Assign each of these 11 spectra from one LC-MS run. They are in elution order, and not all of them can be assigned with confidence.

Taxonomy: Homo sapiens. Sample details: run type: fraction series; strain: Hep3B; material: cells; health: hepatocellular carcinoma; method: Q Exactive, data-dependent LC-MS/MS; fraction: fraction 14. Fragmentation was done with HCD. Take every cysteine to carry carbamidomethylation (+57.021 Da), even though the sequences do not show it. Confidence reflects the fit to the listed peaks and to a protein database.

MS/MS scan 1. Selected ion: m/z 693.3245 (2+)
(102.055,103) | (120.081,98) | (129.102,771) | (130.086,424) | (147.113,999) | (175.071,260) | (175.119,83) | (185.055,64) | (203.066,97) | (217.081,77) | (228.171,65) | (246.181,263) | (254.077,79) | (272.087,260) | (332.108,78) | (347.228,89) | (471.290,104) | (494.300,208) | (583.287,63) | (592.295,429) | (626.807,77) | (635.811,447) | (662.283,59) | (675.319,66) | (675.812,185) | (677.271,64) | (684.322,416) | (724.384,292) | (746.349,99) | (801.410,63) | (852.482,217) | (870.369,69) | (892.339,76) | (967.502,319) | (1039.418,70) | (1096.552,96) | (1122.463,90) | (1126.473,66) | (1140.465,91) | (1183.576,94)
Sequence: DSSEDKTEFTVK, probability 99%
Labelled peaks:
(102.055,103) E immonium | (120.081,98) F immonium | (129.102,771) y1-H2O | (130.086,424) y1-NH3 | (147.113,999) y1 | (175.071,260) a2 | (175.119,83) unassigned | (185.055,64) b2-H2O | (203.066,97) b2 | (217.081,77) internal-SE | (228.171,65) y2-H2O | (246.181,263) y2 | (254.077,79) unassigned | (272.087,260) b3-H2O | (332.108,78) internal-SED | (347.228,89) y3 | (471.290,104) unassigned | (494.300,208) y4 | (583.287,63) y10-H2O^2+ | (592.295,429) y10^2+ | (626.807,77) y11-H2O^2+ | (635.811,447) y11^2+ | (662.283,59) unassigned | (675.319,66) unassigned | (675.812,185) unassigned | (677.271,64) unassigned | (684.322,416) prec-H2O^2+ | (724.384,292) y6 | (746.349,99) unassigned | (801.410,63) unassigned | (852.482,217) y7 | (870.369,69) unassigned | (892.339,76) unassigned | (967.502,319) y8 | (1039.418,70) b9 | (1096.552,96) y9 | (1122.463,90) b10-H2O | (1126.473,66) unassigned | (1140.465,91) b10 | (1183.576,94) y10

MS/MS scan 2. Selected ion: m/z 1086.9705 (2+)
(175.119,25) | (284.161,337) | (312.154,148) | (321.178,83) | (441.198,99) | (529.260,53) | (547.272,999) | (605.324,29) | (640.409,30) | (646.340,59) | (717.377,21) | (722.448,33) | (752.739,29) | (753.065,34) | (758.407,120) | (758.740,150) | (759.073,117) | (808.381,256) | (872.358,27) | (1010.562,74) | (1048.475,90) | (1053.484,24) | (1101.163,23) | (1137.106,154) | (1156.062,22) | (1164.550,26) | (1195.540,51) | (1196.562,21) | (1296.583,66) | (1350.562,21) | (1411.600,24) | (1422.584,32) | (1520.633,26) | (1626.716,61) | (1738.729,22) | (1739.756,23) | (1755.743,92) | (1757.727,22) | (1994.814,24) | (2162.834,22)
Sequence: (+42.01)-M(+15.99)DIETNDTFSDEAVPESSK, probability 90%
Labelled peaks:
(175.119,25) unassigned | (284.161,337) unassigned | (312.154,148) unassigned | (321.178,83) y3 | (441.198,99) unassigned | (529.260,53) y5-H2O | (547.272,999) y5 | (605.324,29) unassigned | (640.409,30) unassigned | (646.340,59) y6 | (717.377,21) y7 | (722.448,33) unassigned | (752.739,29) unassigned | (753.065,34) unassigned | (758.407,120) unassigned | (758.740,150) unassigned | (759.073,117) unassigned | (808.381,256) unassigned | (872.358,27) unassigned | (1010.562,74) unassigned | (1048.475,90) y10 | (1053.484,24) unassigned | (1101.163,23) unassigned | (1137.106,154) unassigned | (1156.062,22) unassigned | (1164.550,26) unassigned | (1195.540,51) y11 | (1196.562,21) unassigned | (1296.583,66) y12 | (1350.562,21) unassigned | (1411.600,24) y13 | (1422.584,32) unassigned | (1520.633,26) unassigned | (1626.716,61) y15 | (1738.729,22) y16-NH3 | (1739.756,23) unassigned | (1755.743,92) y16 | (1757.727,22) unassigned | (1994.814,24) unassigned | (2162.834,22) unassigned

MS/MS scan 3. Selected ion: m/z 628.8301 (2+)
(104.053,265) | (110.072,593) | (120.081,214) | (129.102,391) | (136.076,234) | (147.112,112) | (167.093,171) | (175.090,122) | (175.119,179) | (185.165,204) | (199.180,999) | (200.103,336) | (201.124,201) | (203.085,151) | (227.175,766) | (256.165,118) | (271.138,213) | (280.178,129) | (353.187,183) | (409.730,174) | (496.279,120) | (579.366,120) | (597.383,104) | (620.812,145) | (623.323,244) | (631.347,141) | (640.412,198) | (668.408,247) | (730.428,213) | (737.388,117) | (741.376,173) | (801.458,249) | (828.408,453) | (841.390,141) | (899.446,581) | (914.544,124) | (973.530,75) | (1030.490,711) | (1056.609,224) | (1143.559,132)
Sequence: ILMASGSTTFTK, probability 99%
Labelled peaks:
(104.053,265) M immonium | (110.072,593) unassigned | (120.081,214) F immonium | (129.102,391) y1-H2O | (136.076,234) unassigned | (147.112,112) y1 | (167.093,171) unassigned | (175.090,122) internal-MA-CO | (175.119,179) unassigned | (185.165,204) unassigned | (199.180,999) a2 | (200.103,336) unassigned | (201.124,201) unassigned | (203.085,151) internal-MA | (227.175,766) b2 | (256.165,118) unassigned | (271.138,213) unassigned | (280.178,129) unassigned | (353.187,183) unassigned | (409.730,174) unassigned | (496.279,120) y4 | (579.366,120) unassigned | (597.383,104) unassigned | (620.812,145) unassigned | (623.323,244) unassigned | (631.347,141) unassigned | (640.412,198) unassigned | (668.408,247) unassigned | (730.428,213) unassigned | (737.388,117) unassigned | (741.376,173) y7 | (801.458,249) unassigned | (828.408,453) y8 | (841.390,141) unassigned | (899.446,581) y9 | (914.544,124) unassigned | (973.530,75) unassigned | (1030.490,711) y10 | (1056.609,224) unassigned | (1143.559,132) y11

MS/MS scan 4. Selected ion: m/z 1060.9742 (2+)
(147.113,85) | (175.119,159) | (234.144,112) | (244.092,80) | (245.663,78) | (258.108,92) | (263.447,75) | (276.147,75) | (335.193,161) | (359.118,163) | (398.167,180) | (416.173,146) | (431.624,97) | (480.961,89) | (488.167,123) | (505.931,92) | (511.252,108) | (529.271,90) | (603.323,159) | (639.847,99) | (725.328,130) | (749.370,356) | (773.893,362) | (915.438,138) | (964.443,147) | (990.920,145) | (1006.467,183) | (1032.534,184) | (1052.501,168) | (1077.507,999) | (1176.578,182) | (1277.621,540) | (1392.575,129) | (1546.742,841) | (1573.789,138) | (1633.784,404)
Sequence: NN(+0.98)EESPTATVAEQGEDITSK, probability 70% or N(+0.98)NEESPTATVAEQGEDITSK, probability 30%
Labelled peaks for the leading candidate:
(147.113,85) y1 | (175.119,159) unassigned | (234.144,112) y2 | (244.092,80) unassigned | (245.663,78) unassigned | (258.108,92) internal-EQ | (263.447,75) unassigned | (276.147,75) unassigned | (335.193,161) y3 | (359.118,163) b3 | (398.167,180) unassigned | (416.173,146) unassigned | (431.624,97) unassigned | (480.961,89) unassigned | (488.167,123) b4 | (505.931,92) unassigned | (511.252,108) unassigned | (529.271,90) unassigned | (603.323,159) unassigned | (639.847,99) unassigned | (725.328,130) unassigned | (749.370,356) y7 | (773.893,362) y15^2+ | (915.438,138) unassigned | (964.443,147) unassigned | (990.920,145) unassigned | (1006.467,183) y9 | (1032.534,184) unassigned | (1052.501,168) unassigned | (1077.507,999) y10 | (1176.578,182) y11 | (1277.621,540) y12 | (1392.575,129) unassigned | (1546.742,841) y15 | (1573.789,138) unassigned | (1633.784,404) y16

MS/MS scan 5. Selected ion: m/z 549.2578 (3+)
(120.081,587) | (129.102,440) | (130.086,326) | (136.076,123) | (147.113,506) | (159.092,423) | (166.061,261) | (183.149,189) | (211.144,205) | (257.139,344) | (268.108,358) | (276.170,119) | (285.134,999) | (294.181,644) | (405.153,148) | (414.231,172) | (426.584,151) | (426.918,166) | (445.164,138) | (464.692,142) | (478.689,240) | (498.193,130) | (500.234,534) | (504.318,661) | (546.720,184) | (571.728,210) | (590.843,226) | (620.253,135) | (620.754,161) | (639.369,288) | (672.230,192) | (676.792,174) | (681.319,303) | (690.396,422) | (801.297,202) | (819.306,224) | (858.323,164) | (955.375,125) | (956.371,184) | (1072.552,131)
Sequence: FHCESSAHWPIFK, probability 99%
Labelled peaks:
(120.081,587) F immonium | (129.102,440) y1-H2O | (130.086,326) y1-NH3 | (136.076,123) unassigned | (147.113,506) y1 | (159.092,423) W immonium | (166.061,261) unassigned | (183.149,189) internal-PI-CO | (211.144,205) internal-PI | (257.139,344) a2 | (268.108,358) unassigned | (276.170,119) y2-H2O | (285.134,999) b2 | (294.181,644) y2 | (405.153,148) unassigned | (414.231,172) y6^2+ | (426.584,151) unassigned | (426.918,166) unassigned | (445.164,138) b3 | (464.692,142) unassigned | (478.689,240) b8^2+ | (498.193,130) unassigned | (500.234,534) y12^3+ | (504.318,661) y4 | (546.720,184) unassigned | (571.728,210) b9^2+ | (590.843,226) unassigned | (620.253,135) b10^2+ | (620.754,161) b10^2+ isotope | (639.369,288) unassigned | (672.230,192) unassigned | (676.792,174) b11^2+ | (681.319,303) y11^2+ | (690.396,422) y5 | (801.297,202) b7-H2O | (819.306,224) b7 | (858.323,164) unassigned | (955.375,125) unassigned | (956.371,184) b8 | (1072.552,131) y9

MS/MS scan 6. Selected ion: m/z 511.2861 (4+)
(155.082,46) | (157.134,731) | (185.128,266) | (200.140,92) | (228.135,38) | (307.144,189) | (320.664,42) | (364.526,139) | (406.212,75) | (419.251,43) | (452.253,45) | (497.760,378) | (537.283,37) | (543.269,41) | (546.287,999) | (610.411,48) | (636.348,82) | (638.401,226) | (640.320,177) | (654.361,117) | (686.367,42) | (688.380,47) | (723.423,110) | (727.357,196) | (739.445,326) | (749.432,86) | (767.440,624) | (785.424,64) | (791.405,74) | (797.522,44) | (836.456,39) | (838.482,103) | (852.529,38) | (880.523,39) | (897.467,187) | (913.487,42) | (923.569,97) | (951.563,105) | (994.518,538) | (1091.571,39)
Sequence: ALEGLRPTIPPGISPHVCK, probability 99%
Labelled peaks:
(155.082,46) internal-PG | (157.134,731) a2 | (185.128,266) b2 | (200.140,92) unassigned | (228.135,38) unassigned | (307.144,189) y2 | (320.664,42) y5^2+ | (364.526,139) y10^3+ | (406.212,75) y3 | (419.251,43) unassigned | (452.253,45) internal-PPGIS | (497.760,378) y9^2+ | (537.283,37) y10-H2O^2+ | (543.269,41) y4 | (546.287,999) y10^2+ | (610.411,48) unassigned | (636.348,82) unassigned | (638.401,226) unassigned | (640.320,177) y5 | (654.361,117) unassigned | (686.367,42) unassigned | (688.380,47) unassigned | (723.423,110) unassigned | (727.357,196) y6 | (739.445,326) unassigned | (749.432,86) unassigned | (767.440,624) unassigned | (785.424,64) unassigned | (791.405,74) unassigned | (797.522,44) unassigned | (836.456,39) unassigned | (838.482,103) b8 | (852.529,38) unassigned | (880.523,39) unassigned | (897.467,187) y8 | (913.487,42) unassigned | (923.569,97) a9 | (951.563,105) b9 | (994.518,538) y9 | (1091.571,39) y10

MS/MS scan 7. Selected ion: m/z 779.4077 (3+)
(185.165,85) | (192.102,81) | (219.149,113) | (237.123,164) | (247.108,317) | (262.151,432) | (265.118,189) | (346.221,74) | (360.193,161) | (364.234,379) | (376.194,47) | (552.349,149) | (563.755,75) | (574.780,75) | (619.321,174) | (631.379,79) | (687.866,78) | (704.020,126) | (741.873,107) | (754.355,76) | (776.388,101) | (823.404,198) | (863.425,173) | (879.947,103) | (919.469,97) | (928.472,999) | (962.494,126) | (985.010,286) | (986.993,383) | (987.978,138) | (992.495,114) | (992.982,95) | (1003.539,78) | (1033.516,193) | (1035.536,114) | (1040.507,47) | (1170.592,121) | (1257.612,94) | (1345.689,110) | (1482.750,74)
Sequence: LIHPTENITFHAVSSVVNN(+0.98)SR, probability 55% or LIHPTENITFHAVSSVVN(+0.98)NSR, probability 35%
Labelled peaks for the leading candidate:
(185.165,85) unassigned | (192.102,81) unassigned | (219.149,113) unassigned | (237.123,164) unassigned | (247.108,317) unassigned | (262.151,432) y2 | (265.118,189) unassigned | (346.221,74) b3-H2O | (360.193,161) unassigned | (364.234,379) b3 | (376.194,47) unassigned | (552.349,149) unassigned | (563.755,75) unassigned | (574.780,75) unassigned | (619.321,174) unassigned | (631.379,79) unassigned | (687.866,78) b12^2+ | (704.020,126) y19^3+ | (741.873,107) unassigned | (754.355,76) unassigned | (776.388,101) y7 | (823.404,198) y15^2+ | (863.425,173) y8 | (879.947,103) unassigned | (919.469,97) unassigned | (928.472,999) unassigned | (962.494,126) y9 | (985.010,286) unassigned | (986.993,383) y18^2+ | (987.978,138) unassigned | (992.495,114) unassigned | (992.982,95) unassigned | (1003.539,78) unassigned | (1033.516,193) y10 | (1035.536,114) unassigned | (1040.507,47) unassigned | (1170.592,121) y11 | (1257.612,94) unassigned | (1345.689,110) unassigned | (1482.750,74) unassigned

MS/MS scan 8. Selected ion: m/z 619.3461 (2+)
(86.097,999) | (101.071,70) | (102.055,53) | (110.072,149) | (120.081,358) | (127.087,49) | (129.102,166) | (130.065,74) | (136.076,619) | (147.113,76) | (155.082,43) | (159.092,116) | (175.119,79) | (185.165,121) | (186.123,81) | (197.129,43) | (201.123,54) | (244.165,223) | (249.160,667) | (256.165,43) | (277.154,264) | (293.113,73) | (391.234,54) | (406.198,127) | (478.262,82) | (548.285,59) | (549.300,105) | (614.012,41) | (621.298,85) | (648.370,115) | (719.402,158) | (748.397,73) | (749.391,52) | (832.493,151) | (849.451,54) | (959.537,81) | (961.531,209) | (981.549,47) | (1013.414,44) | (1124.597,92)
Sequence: IYELAVASFPK, probability 99%
Labelled peaks:
(86.097,999) L/I immonium | (101.071,70) unassigned | (102.055,53) E immonium | (110.072,149) unassigned | (120.081,358) F immonium | (127.087,49) unassigned | (129.102,166) y1-H2O | (130.065,74) unassigned | (136.076,619) Y immonium | (147.113,76) y1 | (155.082,43) unassigned | (159.092,116) unassigned | (175.119,79) unassigned | (185.165,121) unassigned | (186.123,81) unassigned | (197.129,43) unassigned | (201.123,54) unassigned | (244.165,223) y2 | (249.160,667) a2 | (256.165,43) unassigned | (277.154,264) b2 | (293.113,73) internal-YE | (391.234,54) y3 | (406.198,127) b3 | (478.262,82) y4 | (548.285,59) unassigned | (549.300,105) y5 | (614.012,41) unassigned | (621.298,85) unassigned | (648.370,115) y6 | (719.402,158) y7 | (748.397,73) unassigned | (749.391,52) unassigned | (832.493,151) y8 | (849.451,54) unassigned | (959.537,81) unassigned | (961.531,209) y9 | (981.549,47) unassigned | (1013.414,44) unassigned | (1124.597,92) y10

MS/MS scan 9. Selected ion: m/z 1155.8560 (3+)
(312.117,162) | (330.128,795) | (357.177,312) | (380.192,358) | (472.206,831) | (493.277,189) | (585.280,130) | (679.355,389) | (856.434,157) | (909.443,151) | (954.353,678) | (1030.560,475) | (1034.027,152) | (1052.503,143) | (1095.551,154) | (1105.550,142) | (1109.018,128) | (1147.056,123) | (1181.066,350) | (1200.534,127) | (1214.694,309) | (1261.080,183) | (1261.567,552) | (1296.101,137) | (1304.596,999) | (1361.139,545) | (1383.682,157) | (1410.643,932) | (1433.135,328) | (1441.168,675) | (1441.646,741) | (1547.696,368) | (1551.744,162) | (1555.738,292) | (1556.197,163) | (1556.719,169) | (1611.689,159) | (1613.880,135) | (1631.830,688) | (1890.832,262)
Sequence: NIEDICISCGSLNVTLEHPLFVGGMCQNCK, probability 90%
Labelled peaks:
(312.117,162) unassigned | (330.128,795) unassigned | (357.177,312) b3 | (380.192,358) internal-LEH | (472.206,831) b4 | (493.277,189) unassigned | (585.280,130) b5 | (679.355,389) unassigned | (856.434,157) unassigned | (909.443,151) unassigned | (954.353,678) y8 | (1030.560,475) unassigned | (1034.027,152) unassigned | (1052.503,143) y18^2+ | (1095.551,154) unassigned | (1105.550,142) unassigned | (1109.018,128) y19^2+ | (1147.056,123) unassigned | (1181.066,350) y21^2+ | (1200.534,127) unassigned | (1214.694,309) unassigned | (1261.080,183) y22^2+ | (1261.567,552) unassigned | (1296.101,137) y23-NH3^2+ | (1304.596,999) y23^2+ | (1361.139,545) y24^2+ | (1383.682,157) unassigned | (1410.643,932) y12 | (1433.135,328) unassigned | (1441.168,675) y25^2+ | (1441.646,741) unassigned | (1547.696,368) y13 | (1551.744,162) unassigned | (1555.738,292) unassigned | (1556.197,163) unassigned | (1556.719,169) unassigned | (1611.689,159) unassigned | (1613.880,135) unassigned | (1631.830,688) unassigned | (1890.832,262) unassigned

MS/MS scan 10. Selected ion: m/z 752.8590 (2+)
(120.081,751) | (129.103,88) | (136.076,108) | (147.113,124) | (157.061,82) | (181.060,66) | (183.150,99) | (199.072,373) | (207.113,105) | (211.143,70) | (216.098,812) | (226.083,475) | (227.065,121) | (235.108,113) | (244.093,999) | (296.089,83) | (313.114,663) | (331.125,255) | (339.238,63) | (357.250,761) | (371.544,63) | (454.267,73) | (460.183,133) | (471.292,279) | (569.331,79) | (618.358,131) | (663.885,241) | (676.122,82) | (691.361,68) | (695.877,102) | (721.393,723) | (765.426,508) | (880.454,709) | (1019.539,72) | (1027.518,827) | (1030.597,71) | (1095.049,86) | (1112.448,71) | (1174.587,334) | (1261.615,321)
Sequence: NESFFN(+0.98)FFNPLK, probability 99%
Labelled peaks:
(120.081,751) F immonium | (129.103,88) y1-H2O | (136.076,108) unassigned | (147.113,124) y1 | (157.061,82) unassigned | (181.060,66) unassigned | (183.150,99) internal-PL-CO | (199.072,373) unassigned | (207.113,105) internal-SF-CO | (211.143,70) internal-PL | (216.098,812) a2 | (226.083,475) b2-H2O | (227.065,121) b2-NH3 | (235.108,113) internal-SF | (244.093,999) b2 | (296.089,83) unassigned | (313.114,663) b3-H2O | (331.125,255) b3 | (339.238,63) y3-H2O | (357.250,761) y3 | (371.544,63) unassigned | (454.267,73) y4-NH3 | (460.183,133) b4-H2O | (471.292,279) y4 | (569.331,79) unassigned | (618.358,131) y5 | (663.885,241) unassigned | (676.122,82) unassigned | (691.361,68) unassigned | (695.877,102) unassigned | (721.393,723) unassigned | (765.426,508) y6 | (880.454,709) y7 | (1019.539,72) unassigned | (1027.518,827) y8 | (1030.597,71) unassigned | (1095.049,86) unassigned | (1112.448,71) unassigned | (1174.587,334) y9 | (1261.615,321) y10

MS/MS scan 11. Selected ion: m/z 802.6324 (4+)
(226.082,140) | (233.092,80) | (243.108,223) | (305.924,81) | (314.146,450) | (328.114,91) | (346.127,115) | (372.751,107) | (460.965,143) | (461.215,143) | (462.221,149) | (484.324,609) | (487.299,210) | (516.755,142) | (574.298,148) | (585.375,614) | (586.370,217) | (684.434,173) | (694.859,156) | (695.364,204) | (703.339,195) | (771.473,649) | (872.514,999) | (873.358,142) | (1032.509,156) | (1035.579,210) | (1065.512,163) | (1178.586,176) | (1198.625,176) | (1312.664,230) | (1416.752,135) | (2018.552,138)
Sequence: NQAFIEMNTEEAANTMVNYYTSVTPVLR at M+1, probability 50% or NQAFIEMNTEEAAN(+0.98)TMVNYYTSVTPVLR, probability 15% or NQAFIEMN(+0.98)TEEAANTMVNYYTSVTPVLR, probability 15% or NQAFIEMNTEEAANTMVN(+0.98)YYTSVTPVLR, probability 10%
Labelled peaks for the leading candidate:
(226.082,140) b2-NH3 | (233.092,80) unassigned | (243.108,223) b2 | (305.924,81) unassigned | (314.146,450) b3 | (328.114,91) unassigned | (346.127,115) unassigned | (372.751,107) unassigned | (460.965,143) unassigned | (461.215,143) b4 | (462.221,149) unassigned | (484.324,609) y4 | (487.299,210) unassigned | (516.755,142) unassigned | (574.298,148) b5 | (585.375,614) y5 | (586.370,217) unassigned | (684.434,173) y6 | (694.859,156) unassigned | (695.364,204) unassigned | (703.339,195) b6 | (771.473,649) y7 | (872.514,999) y8 | (873.358,142) unassigned | (1032.509,156) unassigned | (1035.579,210) y9 | (1065.512,163) unassigned | (1178.586,176) unassigned | (1198.625,176) unassigned | (1312.664,230) unassigned | (1416.752,135) unassigned | (2018.552,138) unassigned